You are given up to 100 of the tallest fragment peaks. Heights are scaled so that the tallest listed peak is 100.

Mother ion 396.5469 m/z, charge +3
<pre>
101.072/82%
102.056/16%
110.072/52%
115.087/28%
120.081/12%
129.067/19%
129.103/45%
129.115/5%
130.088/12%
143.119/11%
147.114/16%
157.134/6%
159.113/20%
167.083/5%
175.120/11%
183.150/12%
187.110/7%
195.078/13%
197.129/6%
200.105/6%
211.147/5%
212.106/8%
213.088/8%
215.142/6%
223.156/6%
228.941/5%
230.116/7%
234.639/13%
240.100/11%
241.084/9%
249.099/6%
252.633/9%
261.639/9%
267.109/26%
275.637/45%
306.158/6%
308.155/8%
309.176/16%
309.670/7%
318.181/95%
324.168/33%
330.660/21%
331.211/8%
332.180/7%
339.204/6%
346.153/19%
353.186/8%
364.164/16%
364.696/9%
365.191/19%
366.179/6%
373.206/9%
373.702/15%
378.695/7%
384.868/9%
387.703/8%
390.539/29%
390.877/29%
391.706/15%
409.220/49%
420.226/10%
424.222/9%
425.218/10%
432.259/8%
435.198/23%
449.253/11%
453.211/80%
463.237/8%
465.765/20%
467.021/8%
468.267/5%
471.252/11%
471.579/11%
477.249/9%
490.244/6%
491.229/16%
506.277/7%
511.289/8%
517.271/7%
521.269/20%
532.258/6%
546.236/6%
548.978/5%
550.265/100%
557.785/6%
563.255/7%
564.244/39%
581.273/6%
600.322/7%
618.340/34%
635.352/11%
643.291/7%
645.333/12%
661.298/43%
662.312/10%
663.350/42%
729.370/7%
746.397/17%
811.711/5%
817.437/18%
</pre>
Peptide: QEIAQWREK - secure, 99%
Share of listed intensity explained: 31% | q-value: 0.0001 | Protein's organism: Acididesulfobacillus acetoxydans | Observed mass: 1186.619 Da | Residues whose order the peaks leave open: Q1-E2, R7-E8
Assignments: a1 = 101.072, y6^2 = 409.220, y1-18 = 129.103, y4 = 618.340, precursor-18^3+i = 390.877, precursor-18^3 = 390.539, y7^2 = 465.765, b8^2 = 521.269, y5-17^2 = 365.191, y6 = 817.437, y5 = 746.397, immonium E = 102.056, y1 = 147.114, y5^2 = 373.702, y1-17 = 130.088, int. QWR = 471.252, b2-18 = 240.100, b2-17 = 241.084, y5-18^2 = 364.696, b4-18 = 424.222, b3-18 = 353.186, y3 = 432.259, y5-17 = 729.370, y4^2 = 309.670, a2 = 230.116, y4-18 = 600.322, immonium R = 129.115

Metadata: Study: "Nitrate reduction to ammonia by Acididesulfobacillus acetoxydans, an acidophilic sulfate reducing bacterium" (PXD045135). The sample was prepared from Acididesulfobacillus acetoxydans. The sample: strain: DSM 29876; material: cells; medium: anoxic basal medium with glycerol and yeast extract; time: mid-exponential phase; treatment: sulfate as electron acceptor (20 mM sulfate). Protease used: trypsin. Data were collected with HCD fragmentation on Orbitrap Exploris 480.